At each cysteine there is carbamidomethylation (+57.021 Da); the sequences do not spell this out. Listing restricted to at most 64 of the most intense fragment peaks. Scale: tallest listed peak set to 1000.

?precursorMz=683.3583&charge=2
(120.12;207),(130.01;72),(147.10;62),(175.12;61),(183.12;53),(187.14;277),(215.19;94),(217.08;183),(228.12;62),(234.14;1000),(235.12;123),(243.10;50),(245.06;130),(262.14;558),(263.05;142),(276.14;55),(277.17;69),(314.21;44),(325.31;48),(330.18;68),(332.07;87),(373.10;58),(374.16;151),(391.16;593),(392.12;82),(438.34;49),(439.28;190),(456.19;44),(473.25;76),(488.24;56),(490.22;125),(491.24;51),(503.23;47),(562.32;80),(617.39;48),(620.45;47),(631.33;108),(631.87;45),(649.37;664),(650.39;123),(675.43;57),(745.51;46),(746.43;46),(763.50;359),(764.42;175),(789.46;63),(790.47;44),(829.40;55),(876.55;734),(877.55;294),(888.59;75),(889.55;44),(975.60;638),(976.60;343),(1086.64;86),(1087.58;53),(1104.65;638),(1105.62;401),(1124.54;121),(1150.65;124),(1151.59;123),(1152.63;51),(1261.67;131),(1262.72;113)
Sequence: NFEVINPLYEK
Assignment confidence: 0.99
Mass error: +3.2 ppm
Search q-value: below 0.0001
From protein: Uncharacterized protein (Nmar_1328, A9A2I5)
Species: Nitrosopumilus maritimus
Residues the ladder does not order: N1-F2, P7-L8
Peak assignments: 120.12 is immonium F | 147.10 is y1 | 234.14 is a2 | 245.06 is b2-NH3 | 262.14 is b2 | 276.14 is y2 | 325.31 is y5^2 | 373.10 is b3-H2O | 374.16 is b3-NH3 | 391.16 is b3 | 392.12 is b3 iso1 | 439.28 is y3 | 473.25 is b4-NH3 | 488.24 is y8^2 | 490.22 is b4 | 491.24 is b4 iso1 | 617.39 is y10-H2O^2 | 631.33 is y5-H2O | 649.37 is y5 | 650.39 is y5 iso1 | 745.51 is y6-H2O | 763.50 is y6 | 764.42 is y6 iso1 | 876.55 is y7 | 877.55 is y7 iso1 | 975.60 is y8 | 976.60 is y8 iso1 | 1086.64 is y9-H2O | 1104.65 is y9 | 1105.62 is y9 iso1

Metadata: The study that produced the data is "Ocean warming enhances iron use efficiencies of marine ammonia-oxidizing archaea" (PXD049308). Organism: Nitrosopumilus maritimus SCM1. Experimental condition: strain: SCM1; material: whole cells; medium: trace metal clean medium with 1 mM ammonia. Protease: trypsin. Spectrometer: Orbitrap Fusion. Fragment tolerance: 0.5 m/z.